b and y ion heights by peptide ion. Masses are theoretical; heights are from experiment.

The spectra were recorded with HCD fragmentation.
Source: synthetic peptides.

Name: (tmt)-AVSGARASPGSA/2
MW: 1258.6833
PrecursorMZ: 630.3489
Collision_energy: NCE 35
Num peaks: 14
177.087 17 y2
301.207 84 b1
331.161 100 y4
386.237 35 b6 2+
400.276 38 b2
418.193 15 y5
465.272 50 b8 2+
487.308 14 b3
542.309 13 b10 2+
544.329 12 b4
585.825 41 b11 2+
773.390 20 y9
860.422 66 y10
959.490 77 y11

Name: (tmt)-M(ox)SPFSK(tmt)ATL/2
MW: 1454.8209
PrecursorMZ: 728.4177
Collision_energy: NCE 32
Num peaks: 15
233.150 3 y2
377.206 80 b1
464.238 57 b2
496.803 6 y7 2+
540.319 5 y8 2+
576.828 40 b6 2+
612.347 71 b7 2+
661.445 18 y4
662.870 72 b8 2+
708.359 9 b4
748.477 27 y5
795.391 6 b5
895.545 7 y6
992.598 100 y7
1079.630 62 y8

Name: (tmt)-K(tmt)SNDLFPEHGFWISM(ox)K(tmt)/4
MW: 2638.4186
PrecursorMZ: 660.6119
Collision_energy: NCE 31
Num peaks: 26
305.675 3 y3 2+
376.276 25 y1
452.269 15 b4 2+
455.257 3 y5 2+
508.811 11 b5 2+
509.617 44 b9 3+
523.311 14 y2
528.624 100 b10 3+
577.647 76 b11 3+
582.345 32 b6 2+
610.343 76 y3
625.831 3 y8 2+
630.871 3 b7 2+
639.674 55 b12 3+
677.368 32 b13 3+
695.393 58 b8 2+
706.379 9 b14 3+
723.427 37 y4
738.879 4 y10 2+
763.922 15 b9 2+
792.433 16 b10 2+
865.967 13 b11 2+
909.507 22 y5
1056.575 4 y6
1113.596 8 y7
1163.682 9 b6